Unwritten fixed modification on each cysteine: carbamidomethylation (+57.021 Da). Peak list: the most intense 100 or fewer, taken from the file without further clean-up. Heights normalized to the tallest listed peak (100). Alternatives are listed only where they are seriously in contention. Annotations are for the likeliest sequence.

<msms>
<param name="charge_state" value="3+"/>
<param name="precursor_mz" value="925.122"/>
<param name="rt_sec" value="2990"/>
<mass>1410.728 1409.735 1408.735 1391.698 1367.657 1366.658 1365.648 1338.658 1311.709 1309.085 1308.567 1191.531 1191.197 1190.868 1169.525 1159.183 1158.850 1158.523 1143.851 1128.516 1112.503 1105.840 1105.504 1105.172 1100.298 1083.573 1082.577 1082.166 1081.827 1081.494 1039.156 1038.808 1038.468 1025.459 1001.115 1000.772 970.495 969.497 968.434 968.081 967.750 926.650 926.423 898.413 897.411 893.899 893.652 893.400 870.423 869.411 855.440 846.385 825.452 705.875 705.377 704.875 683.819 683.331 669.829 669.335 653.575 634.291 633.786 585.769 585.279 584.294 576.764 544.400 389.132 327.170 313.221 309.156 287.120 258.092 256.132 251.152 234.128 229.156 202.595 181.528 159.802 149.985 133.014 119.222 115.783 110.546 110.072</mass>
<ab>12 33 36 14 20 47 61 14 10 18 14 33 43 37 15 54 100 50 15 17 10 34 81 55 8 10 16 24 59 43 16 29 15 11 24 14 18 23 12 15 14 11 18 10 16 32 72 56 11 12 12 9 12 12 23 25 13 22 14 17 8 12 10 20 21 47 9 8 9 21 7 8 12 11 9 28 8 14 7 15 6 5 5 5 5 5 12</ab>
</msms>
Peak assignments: immonium H (110.072), b2 (251.152), int. PGT (256.132), y2 (287.120), int. PGTA (327.170), b10-NH3++ (576.764), y5 (584.294), b11++ (633.786), b11++ isotope (634.291), b12++ (683.331), y14++ (704.875), y14++ isotope (705.377), y14++ 2nd isotope (705.875), y8 (855.440), a7 (869.411), b7 (897.411), b7 isotope (898.413), y9 (969.497), y9 isotope (970.495), b8 (1025.459), y10 (1082.577), y10 isotope (1083.573), b9 (1112.503), b10 (1169.525), b12 (1365.648), b12 isotope (1366.658), b12 2nd isotope (1367.657), y14-NH3 (1391.698), y14 (1408.735), y14 isotope (1409.735), y14 2nd isotope (1410.728)
Top candidate: LHMSQHYQSGPVPGTAINGTLPLSHM
Posterior probability: 90%
Calculated monoisotopic mass: 2772.3476 Da; Explained intensity: 32%; Protein match: Transcription factor SOX-2 (SOX2, P48431); Protein's organism: Homo sapiens; Measured neutral mass: 2772.344 Da

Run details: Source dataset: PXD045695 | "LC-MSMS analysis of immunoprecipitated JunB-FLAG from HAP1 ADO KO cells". The sample was taken from Homo sapiens. The study asks whether N-terminal cysteine proteins are acetylated by NatA or oxidised by the oxygen-sensing enzyme ADO. Here, FLAG-tagged JunB was immunoprecipitated from ADO knockout HAP1 cells treated with control siRNA or siRNA against NAA10 or NAA20, with two biological replicates each. The JunB N-terminal acetylation status was then determined by LC-MS/MS. The proteins had been digested by trypsin. Note that the data were acquired on Orbitrap Eclipse with HCD fragmentation.